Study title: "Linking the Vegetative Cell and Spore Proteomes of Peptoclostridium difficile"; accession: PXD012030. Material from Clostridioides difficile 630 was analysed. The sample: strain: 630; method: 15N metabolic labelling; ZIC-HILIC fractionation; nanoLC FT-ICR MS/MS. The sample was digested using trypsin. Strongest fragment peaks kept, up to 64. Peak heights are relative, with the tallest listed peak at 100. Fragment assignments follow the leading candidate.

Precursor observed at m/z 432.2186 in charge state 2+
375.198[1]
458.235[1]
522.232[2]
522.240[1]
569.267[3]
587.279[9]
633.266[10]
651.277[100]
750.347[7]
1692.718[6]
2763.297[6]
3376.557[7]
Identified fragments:
375.198	y3
522.232	y4
651.277	y5
750.347	y6
458.235	y4-64
587.279	y5-64
633.266	y5-18
Sequence: LVEM(+15.99)AER (99%)
Modified residues: oxidation on M4
Elemental formula: C35H62N10O13S
Backbone bonds with an ion: 4 of 6
Order taken from the database: A5-R7